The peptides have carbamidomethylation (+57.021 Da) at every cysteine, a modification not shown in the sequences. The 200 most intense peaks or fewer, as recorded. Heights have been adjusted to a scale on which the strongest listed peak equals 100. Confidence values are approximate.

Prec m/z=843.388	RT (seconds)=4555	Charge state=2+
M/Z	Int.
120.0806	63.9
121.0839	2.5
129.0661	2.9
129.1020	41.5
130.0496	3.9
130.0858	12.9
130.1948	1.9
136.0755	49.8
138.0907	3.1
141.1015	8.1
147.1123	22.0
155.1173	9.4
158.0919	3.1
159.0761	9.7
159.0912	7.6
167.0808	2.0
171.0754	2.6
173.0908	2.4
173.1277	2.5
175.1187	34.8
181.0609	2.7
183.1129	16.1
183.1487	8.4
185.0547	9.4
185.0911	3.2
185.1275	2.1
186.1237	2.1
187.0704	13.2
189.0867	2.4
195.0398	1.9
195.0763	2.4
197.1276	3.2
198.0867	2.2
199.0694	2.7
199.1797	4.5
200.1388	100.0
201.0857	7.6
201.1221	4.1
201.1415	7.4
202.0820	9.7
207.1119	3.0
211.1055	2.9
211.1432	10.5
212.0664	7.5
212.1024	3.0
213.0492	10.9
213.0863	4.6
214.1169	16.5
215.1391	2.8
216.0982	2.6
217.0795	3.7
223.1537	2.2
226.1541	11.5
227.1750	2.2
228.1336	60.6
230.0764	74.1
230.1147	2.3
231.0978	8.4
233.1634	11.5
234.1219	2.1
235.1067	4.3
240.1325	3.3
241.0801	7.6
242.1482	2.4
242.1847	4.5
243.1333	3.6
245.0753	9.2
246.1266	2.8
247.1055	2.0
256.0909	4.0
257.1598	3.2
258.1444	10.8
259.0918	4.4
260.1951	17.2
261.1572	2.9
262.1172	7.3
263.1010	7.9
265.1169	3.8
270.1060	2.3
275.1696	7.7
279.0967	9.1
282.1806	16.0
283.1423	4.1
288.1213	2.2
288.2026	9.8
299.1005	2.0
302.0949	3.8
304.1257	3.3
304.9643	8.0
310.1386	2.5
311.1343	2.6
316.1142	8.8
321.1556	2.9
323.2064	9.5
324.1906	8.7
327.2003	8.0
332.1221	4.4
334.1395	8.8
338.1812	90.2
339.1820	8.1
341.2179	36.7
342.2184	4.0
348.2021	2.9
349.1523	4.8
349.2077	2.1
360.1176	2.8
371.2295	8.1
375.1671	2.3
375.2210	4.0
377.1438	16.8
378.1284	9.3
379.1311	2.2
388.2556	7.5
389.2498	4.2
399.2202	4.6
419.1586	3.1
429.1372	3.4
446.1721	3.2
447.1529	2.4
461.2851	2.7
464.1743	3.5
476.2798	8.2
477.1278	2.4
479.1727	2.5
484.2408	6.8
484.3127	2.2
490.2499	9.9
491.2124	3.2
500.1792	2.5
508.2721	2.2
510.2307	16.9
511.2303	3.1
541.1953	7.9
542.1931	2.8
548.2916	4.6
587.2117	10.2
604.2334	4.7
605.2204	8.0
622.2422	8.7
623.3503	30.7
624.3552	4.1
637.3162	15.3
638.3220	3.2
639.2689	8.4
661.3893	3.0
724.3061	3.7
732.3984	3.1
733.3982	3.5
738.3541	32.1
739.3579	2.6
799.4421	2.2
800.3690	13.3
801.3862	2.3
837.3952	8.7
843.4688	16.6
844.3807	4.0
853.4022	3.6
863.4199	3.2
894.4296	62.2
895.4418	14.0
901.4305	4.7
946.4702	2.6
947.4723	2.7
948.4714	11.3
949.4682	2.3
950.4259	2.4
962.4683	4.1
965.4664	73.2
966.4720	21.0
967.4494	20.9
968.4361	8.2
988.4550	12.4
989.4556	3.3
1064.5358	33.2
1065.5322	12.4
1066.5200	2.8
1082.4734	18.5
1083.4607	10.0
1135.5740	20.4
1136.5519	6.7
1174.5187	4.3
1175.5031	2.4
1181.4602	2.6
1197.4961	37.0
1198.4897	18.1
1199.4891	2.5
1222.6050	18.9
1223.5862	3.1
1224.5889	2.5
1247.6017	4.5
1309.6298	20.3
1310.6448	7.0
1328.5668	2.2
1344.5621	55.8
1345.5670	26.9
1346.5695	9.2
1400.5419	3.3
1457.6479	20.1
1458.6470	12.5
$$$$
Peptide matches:
#1 DNFSSAVAGVVEGDYR [99%]
Chemical formula: C72H108N20O27
Cleavages seen: 11 of 15
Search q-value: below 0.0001
Source protein: BBSome complex member BBS2 (Bbs2, Q9CWF6)
Explained peaks: 120.0806 is Imm-F, 121.0839 is Imm-F isotope, 129.0661 is int AG, 136.0755 is Imm-Y, 158.0919 is y1-NH3+, 159.0761 is int SA, 175.1187 is y1+, 187.0704 is int EG, 202.0820 is a2+, 207.1119 is int FS-CO, 212.0664 is b2-H2O+, 213.0492 is b2-NH3+, 228.1336 is int VAG, 230.0764 is b2+, 234.1219 is int NF-CO, 235.1067 is int FS, 240.1325 is int SAV-H2O, 242.1482 is int AVA, 258.1444 is int SAV, 262.1172 is int NF, 279.0967 is int DY, 302.0949 is int EGD, 321.1556 is y2-NH3+, 327.2003 is int VAGV, 338.1812 is y2+, 339.1820 is y2+ isotope, 349.1523 is a3+, 360.1176 is b3-NH3+, 377.1438 is b3+, 446.1721 is b4-H2O+, 447.1529 is b4-NH3+, 464.1743 is b4+, 510.2307 is y4+, 511.2303 is y4+ isotope, 604.2334 is b6-H2O+, 605.2204 is b6-NH3+, 622.2422 is b6+, 639.2689 is y5+, 894.4296 is y8+, 965.4664 is y9+, 966.4720 is y9+ isotope, 1064.5358 is y10+, 1065.5322 is y10+ isotope, 1135.5740 is y11+, 1222.6050 is y12+, 1309.6298 is y13+

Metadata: Source species: Mus musculus. The peptides come from proteins digested with trypsin. Recorded with HCD fragmentation (instrument: Q Exactive HF).